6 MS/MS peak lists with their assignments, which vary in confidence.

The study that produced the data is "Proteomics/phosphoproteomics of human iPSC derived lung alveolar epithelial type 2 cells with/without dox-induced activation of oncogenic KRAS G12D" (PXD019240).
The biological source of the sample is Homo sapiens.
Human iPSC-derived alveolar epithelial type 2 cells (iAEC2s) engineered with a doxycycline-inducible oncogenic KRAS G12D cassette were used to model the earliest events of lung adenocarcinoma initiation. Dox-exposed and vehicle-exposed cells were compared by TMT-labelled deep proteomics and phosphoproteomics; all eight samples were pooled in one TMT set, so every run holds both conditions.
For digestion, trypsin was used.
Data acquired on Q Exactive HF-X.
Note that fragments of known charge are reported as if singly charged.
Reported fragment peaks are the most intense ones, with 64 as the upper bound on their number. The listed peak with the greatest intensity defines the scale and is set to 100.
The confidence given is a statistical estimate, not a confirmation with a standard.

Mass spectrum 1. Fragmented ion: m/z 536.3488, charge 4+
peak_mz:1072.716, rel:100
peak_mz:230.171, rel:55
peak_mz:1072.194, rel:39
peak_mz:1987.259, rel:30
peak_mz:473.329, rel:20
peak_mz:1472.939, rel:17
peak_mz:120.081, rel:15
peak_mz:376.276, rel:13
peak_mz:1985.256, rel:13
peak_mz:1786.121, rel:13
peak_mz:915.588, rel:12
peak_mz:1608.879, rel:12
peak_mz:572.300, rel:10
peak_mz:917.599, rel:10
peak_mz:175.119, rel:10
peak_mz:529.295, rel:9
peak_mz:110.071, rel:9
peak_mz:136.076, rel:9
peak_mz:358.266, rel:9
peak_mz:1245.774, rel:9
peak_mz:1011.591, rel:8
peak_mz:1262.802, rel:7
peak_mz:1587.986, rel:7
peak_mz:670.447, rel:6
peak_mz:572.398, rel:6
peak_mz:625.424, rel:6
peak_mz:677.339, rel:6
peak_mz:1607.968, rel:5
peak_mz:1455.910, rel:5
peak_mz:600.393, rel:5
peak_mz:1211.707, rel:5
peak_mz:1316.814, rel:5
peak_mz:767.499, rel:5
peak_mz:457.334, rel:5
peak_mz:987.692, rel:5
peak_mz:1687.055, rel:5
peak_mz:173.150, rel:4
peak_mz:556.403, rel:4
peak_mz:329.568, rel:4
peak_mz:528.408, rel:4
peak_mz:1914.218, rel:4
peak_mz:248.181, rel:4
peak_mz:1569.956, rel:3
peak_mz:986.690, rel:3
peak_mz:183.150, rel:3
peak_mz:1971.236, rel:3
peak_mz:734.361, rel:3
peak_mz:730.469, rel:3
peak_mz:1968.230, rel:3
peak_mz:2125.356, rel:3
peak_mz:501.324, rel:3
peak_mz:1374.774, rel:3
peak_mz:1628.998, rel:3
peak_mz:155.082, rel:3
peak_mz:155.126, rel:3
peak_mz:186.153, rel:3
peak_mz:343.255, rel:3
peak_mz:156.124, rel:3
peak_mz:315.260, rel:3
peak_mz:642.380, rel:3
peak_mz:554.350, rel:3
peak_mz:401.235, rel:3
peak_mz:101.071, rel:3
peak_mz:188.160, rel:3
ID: [TMT6plex]-KVVNPLFEK[TMT6plex]RPK[TMT6plex]
Probability correct: 90%
Modified residues: a TMT 6/10/11-plex tag on the N-terminus, a TMT 6/10/11-plex tag on K9 and a TMT 6/10/11-plex tag on K12
Protein: Large ribosomal subunit protein eL8 (RPL7A, P62424)
Residues whose order the peaks leave open: F7-E8, K9-R10
Peak labels: 120.081 [imm F]; 230.171 [whole tag]; 329.568 [y4 3+]; 358.266 [b1]; 376.276 [y1]; 457.334 [b2]; 473.329 [y2]; 528.408 [a3]; 556.403 [b3]; 670.447 [b4]; 767.499 [b5]; 986.690 [y4]; 1245.774 [y6-NH3]; 1262.802 [y6]; 1455.910 [y8-NH3]; 1472.939 [y8]; 1569.956 [y9-NH3]

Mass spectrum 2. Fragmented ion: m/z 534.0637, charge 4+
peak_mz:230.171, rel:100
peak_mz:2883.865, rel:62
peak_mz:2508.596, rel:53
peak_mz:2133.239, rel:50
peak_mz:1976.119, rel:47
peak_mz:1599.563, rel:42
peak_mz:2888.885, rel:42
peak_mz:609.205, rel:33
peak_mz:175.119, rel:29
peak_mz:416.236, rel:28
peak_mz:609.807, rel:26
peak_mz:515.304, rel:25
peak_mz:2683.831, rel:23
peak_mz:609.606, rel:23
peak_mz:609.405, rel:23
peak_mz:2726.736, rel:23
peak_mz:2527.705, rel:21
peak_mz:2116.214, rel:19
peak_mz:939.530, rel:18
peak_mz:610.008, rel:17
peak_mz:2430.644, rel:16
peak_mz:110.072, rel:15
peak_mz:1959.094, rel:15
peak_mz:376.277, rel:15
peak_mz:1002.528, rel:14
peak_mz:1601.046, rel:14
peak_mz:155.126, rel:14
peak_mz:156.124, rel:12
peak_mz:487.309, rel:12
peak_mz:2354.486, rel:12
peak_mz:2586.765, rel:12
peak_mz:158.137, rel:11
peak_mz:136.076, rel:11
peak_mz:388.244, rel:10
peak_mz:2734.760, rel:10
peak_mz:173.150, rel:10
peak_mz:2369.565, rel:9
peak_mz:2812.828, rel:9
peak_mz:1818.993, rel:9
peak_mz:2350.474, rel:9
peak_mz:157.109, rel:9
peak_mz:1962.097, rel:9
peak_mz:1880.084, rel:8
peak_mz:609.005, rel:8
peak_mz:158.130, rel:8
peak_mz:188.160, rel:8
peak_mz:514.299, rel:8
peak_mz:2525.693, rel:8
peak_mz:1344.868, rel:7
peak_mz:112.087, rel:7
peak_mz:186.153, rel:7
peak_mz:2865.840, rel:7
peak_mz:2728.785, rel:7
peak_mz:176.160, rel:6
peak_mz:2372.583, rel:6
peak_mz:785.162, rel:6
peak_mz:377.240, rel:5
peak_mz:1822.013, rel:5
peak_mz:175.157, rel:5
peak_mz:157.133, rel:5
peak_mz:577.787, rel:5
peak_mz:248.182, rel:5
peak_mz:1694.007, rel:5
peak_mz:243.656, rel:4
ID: RPWNYSK[TMT6plex]PK[TMT6plex]ETLR
Probability correct: 25%
Peak labels: 112.087 [imm R-NH3]; 136.076 [imm Y]; 157.109 [y1-H2O]; 175.119 [y1]; 230.171 [whole tag]; 1694.007 [y10]; 1880.084 [y11]; 1959.094 [b12]; 2133.239 [parent]

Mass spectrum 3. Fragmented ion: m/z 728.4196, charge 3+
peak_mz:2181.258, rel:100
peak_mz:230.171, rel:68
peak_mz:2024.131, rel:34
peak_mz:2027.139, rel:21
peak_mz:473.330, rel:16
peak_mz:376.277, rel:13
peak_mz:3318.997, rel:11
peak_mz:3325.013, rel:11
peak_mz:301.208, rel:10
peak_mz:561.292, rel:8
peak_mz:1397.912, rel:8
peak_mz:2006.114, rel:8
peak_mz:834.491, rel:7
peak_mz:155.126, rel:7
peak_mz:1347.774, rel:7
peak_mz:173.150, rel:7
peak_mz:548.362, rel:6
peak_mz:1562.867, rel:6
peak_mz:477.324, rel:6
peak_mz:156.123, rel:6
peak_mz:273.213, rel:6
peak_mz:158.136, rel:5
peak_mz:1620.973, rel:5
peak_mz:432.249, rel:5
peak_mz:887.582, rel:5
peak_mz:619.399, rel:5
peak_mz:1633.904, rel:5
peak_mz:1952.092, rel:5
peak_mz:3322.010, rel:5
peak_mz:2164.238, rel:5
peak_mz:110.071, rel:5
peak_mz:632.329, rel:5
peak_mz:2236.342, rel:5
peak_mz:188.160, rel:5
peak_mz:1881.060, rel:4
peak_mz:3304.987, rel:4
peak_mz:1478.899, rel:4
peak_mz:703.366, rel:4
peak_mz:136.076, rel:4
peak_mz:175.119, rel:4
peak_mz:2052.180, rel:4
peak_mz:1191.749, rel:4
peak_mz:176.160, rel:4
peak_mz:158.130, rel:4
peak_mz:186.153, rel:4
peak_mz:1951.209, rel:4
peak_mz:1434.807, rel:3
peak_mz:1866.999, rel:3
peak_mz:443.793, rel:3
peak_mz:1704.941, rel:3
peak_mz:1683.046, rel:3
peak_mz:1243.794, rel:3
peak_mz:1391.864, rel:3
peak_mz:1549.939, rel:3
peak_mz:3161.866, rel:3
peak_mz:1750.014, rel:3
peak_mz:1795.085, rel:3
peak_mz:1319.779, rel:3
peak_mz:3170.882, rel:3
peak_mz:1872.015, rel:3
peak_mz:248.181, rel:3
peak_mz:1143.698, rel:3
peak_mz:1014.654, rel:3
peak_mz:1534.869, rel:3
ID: [TMT6plex]-AMEAASSLK[TMT6plex]SQAATK[TMT6plex] at M+2
Probability correct: 90%
Modified residues: a TMT 6/10/11-plex tag on the N-terminus, a TMT 6/10/11-plex tag on K9 and a TMT 6/10/11-plex tag on K15
Protein: Histone-lysine N-methyltransferase NSD2 (NSD2, O96028)
Residues whose order the peaks leave open: S7-L8
Peak labels: 230.171 [whole tag]; 273.213 [a1]; 301.208 [b1]; 376.277 [y1]; 432.249 [b2]; 477.324 [y2]; 548.362 [y3]; 561.292 [b3]; 619.399 [y4]; 632.329 [b4]; 703.366 [b5]; 834.491 [y6]; 1191.749 [y7]; 1319.779 [a9]; 1347.774 [b9]; 1391.864 [y9]; 1434.807 [b10]; 1478.899 [y10]; 1534.869 [a11]; 1549.939 [y11]; 1562.867 [b11]; 1620.973 [y12]; 1633.904 [b12]; 1704.941 [b13]; 1750.014 [y13]; 1881.060 [y14]; 2181.258 [parent]

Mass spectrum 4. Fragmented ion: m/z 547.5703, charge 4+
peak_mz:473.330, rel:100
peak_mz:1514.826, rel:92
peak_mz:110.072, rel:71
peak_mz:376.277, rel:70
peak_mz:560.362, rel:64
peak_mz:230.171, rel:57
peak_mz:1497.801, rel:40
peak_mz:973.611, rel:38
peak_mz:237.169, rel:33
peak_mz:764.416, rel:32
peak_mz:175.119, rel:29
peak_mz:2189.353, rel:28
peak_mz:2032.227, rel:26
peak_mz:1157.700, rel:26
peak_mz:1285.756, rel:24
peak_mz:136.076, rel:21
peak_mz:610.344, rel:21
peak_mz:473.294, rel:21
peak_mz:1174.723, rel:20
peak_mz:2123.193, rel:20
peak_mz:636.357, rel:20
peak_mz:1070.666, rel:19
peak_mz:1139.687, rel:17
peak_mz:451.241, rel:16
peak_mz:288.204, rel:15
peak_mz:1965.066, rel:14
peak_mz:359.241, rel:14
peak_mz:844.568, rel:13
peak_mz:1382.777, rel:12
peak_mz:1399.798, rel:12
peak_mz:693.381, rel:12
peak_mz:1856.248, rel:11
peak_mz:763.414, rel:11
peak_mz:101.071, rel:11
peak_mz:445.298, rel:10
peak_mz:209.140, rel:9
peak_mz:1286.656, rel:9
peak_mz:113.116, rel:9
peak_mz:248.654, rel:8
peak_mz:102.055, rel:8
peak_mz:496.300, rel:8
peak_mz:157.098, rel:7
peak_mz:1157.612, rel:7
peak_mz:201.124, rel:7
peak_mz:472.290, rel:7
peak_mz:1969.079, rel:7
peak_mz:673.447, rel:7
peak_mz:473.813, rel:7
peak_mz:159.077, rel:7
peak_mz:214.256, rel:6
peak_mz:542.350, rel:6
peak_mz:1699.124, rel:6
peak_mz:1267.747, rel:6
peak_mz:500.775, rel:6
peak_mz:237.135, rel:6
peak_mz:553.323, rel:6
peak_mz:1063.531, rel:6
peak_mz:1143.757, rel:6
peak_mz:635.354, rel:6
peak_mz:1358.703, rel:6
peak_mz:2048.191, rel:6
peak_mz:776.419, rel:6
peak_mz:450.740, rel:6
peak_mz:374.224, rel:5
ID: K[TMT6plex]K[TMT6plex]EEPSQNDISPK[TMT6plex]
Probability correct: 99%
Modified residues: a TMT 6/10/11-plex tag on K1, a TMT 6/10/11-plex tag on K2 and a TMT 6/10/11-plex tag on K13
Protein: Nucleolar RNA helicase 2 (DDX21, Q9NR30)
Residues whose order the peaks leave open: K1-E3
Peak labels: 101.071 [imm Q]; 102.055 [imm E]; 201.124 [int(IS)]; 230.171 [whole tag]; 237.169 [y2 2+]; 376.277 [y1]; 473.330 [y2]; 542.350 [y3-H2O]; 560.362 [y3]; 673.447 [y4]; 844.568 [b3]; 973.611 [b4]; 1070.666 [b5]; 1139.687 [b6-H2O]; 1157.700 [b6]; 1267.747 [b7-H2O]; 1285.756 [b7]; 1382.777 [b8-NH3]; 1399.798 [b8]; 1497.801 [b9-NH3]; 1514.826 [b9]

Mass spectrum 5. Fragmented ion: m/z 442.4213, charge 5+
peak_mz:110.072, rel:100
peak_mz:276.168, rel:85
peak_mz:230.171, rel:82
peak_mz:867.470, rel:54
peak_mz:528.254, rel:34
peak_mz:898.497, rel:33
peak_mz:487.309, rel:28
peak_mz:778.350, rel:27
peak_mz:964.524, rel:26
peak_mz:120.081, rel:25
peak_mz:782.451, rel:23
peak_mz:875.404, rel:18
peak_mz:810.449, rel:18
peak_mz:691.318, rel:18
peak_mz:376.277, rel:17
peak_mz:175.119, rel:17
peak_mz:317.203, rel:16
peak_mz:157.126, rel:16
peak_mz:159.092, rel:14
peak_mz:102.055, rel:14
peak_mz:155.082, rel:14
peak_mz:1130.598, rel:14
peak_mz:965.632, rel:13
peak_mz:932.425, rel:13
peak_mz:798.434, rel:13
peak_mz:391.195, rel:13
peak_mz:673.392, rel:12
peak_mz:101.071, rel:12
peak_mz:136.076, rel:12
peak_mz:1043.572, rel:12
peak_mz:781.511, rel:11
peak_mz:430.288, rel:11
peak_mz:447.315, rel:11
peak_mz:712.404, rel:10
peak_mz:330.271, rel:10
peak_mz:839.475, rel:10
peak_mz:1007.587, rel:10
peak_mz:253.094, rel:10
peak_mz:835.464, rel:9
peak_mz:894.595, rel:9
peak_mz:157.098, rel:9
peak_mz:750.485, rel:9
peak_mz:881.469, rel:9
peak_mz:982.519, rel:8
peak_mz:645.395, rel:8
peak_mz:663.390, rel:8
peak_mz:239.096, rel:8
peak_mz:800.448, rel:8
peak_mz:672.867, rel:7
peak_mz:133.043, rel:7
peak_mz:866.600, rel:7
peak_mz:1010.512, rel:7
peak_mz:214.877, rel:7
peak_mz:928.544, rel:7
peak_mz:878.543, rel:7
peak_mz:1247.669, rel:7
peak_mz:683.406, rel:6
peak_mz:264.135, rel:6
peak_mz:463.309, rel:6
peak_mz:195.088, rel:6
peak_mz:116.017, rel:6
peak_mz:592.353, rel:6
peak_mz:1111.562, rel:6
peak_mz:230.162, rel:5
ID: K[TMT6plex]EWHGPPSQGPSYHDTR
Probability correct: 95%
Other possibilities: [TMT6plex]-KEWHGPPSQGPSYHDTR (5%)
Modified residues: a TMT 6/10/11-plex tag on K1
Protein: SAFB-like transcription modulator (SLTM, Q9NWH9)
Residues whose order the peaks leave open: K1-E2, P7-Q9
Peak labels (top candidate): 101.071 [imm Q]; 102.055 [imm E]; 110.072 [imm H]; 136.076 [imm Y]; 155.082 [int(GP)]; 159.092 [imm W]; 175.119 [y1]; 195.088 [int(HG)]; 230.171 [whole tag]; 253.094 [int(HD)]; 276.168 [y2]; 330.271 [a1]; 391.195 [y3]; 487.309 [b2]; 528.254 [y4]; 645.395 [a3]; 673.392 [b3]; 691.318 [y5]; 778.350 [y6]; 782.451 [a4]; 810.449 [b4]; 839.475 [a5]; 867.470 [b5]; 875.404 [y7]; 932.425 [y8]; 964.524 [b6]; 1043.572 [b7-H2O]; 1130.598 [b8-H2O]

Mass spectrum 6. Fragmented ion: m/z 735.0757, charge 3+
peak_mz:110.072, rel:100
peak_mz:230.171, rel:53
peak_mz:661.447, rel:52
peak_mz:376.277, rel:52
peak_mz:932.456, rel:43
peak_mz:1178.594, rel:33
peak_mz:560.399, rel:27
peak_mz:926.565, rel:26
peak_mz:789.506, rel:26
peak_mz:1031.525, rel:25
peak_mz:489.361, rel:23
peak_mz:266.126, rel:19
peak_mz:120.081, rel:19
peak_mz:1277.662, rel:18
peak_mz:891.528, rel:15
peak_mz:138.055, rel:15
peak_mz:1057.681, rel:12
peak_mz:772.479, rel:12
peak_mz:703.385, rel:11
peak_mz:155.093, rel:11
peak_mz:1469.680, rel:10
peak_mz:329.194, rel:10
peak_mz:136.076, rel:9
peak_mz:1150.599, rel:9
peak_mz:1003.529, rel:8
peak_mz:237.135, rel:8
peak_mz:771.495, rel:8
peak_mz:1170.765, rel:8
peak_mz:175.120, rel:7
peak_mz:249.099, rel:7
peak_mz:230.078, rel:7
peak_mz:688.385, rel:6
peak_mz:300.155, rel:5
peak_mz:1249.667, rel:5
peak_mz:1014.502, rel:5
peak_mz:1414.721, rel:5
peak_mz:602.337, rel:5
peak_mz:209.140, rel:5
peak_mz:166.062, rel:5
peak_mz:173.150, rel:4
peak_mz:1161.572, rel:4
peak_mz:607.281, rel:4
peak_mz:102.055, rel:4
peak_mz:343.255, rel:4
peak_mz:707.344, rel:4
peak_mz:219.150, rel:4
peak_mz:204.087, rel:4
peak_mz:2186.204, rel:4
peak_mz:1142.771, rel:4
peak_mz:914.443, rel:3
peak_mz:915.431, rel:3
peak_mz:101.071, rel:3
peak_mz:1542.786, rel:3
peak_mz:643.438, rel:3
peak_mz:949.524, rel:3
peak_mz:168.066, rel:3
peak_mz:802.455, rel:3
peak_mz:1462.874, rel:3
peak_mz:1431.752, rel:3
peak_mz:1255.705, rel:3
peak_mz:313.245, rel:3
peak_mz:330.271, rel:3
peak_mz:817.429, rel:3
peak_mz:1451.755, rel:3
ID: NDTK[TMT6plex]EDVFVHQTAIK[TMT6plex]
Probability correct: 99%
Modified residues: a TMT 6/10/11-plex tag on K4 and a TMT 6/10/11-plex tag on K15
Residues whose order the peaks leave open: N1-D2, T3-K4
Peak labels: 101.071 [imm Q]; 102.055 [imm E]; 110.072 [imm H]; 120.081 [imm F]; 209.140 [int(VH-CO)]; 230.078 [b2]; 230.171 [whole tag]; 237.135 [int(VH)]; 266.126 [int(HQ)]; 376.277 [y1]; 489.361 [y2]; 560.399 [y3]; 602.337 [int(K[TMT6plex]ED)]; 643.438 [y4-H2O]; 661.447 [y4]; 688.385 [b4]; 703.385 [int(DTK[TMT6plex]E)]; 771.495 [y5-H2O]; 772.479 [y5-NH3]; 789.506 [y5]; 817.429 [b5]; 914.443 [b6-H2O]; 915.431 [b6-NH3]; 926.565 [y6]; 932.456 [b6]; 1003.529 [a7]; 1014.502 [b7-NH3]; 1031.525 [b7]; 1150.599 [a8]; 1161.572 [b8-NH3]; 1178.594 [b8]; 1249.667 [a9]; 1277.662 [b9]; 1414.721 [b10]; 1542.786 [b11]